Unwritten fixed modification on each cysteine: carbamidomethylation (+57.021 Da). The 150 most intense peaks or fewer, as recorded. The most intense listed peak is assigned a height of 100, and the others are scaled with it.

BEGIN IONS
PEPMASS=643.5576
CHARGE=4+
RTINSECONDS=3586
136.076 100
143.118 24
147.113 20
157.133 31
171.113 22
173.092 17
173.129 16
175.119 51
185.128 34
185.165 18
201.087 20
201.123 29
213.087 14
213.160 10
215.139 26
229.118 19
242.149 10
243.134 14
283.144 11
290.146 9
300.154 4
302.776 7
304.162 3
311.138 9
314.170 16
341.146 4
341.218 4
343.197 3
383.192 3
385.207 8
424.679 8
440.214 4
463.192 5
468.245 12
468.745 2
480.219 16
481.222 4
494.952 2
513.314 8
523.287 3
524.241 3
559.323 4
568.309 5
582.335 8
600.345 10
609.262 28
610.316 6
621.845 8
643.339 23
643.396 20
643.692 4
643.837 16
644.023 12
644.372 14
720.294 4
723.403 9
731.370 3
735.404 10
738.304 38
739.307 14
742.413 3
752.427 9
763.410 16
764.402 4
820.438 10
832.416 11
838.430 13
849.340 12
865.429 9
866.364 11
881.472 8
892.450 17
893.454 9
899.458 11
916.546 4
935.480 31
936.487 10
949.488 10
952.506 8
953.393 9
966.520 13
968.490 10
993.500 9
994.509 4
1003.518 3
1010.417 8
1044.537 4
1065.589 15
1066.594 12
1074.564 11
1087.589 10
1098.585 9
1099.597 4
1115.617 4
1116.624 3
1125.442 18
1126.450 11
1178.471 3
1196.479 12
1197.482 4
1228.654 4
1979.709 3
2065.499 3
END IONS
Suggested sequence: IAELAKPENVYFADGSQEEW[+3.9949]DR [90%]
Calculated monoisotopic mass: 2570.1925 Da; Explained intensity: 48%; Cleavages seen: 15 of 21; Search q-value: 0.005
Fragment annotation: 136.076 (Imm-Y), 157.133 (a2), 173.092 (internal AE-28), 175.119 (y1), 185.128 (b2), 201.087 (internal AE), 215.139 (internal EL-28), 243.134 (internal EL), 283.144 (internal YF-28), 290.146 (y2), 311.138 (internal YF), 314.170 (b3), 341.146 (internal PEN), 385.207 (internal AELA), 424.679 (y6-18^2+), 440.214 (internal PENV), 463.192 (y3-17), 480.219 (y3), 481.222 (y3 M+1), 609.262 (y4), 720.294 (y5-18), 738.304 (y5), 739.307 (y5 M+1), 849.340 (y6-17), 866.364 (y6), 953.393 (y7), 966.520 (b9), 1010.417 (y8), 1065.589 (b10), 1066.594 (b10 M+1), 1125.442 (y9), 1126.450 (y9 M+1), 1178.471 (y10-18), 1196.479 (y10), 1197.482 (y10 M+1), 1228.654 (b11)

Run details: Conditions of this sample: organism: Homo sapiens (ancient); material: dental calculus; extract: demineralized, SP3 protein extraction. The peptides result from digestion with trypsin. Measured on Q Exactive.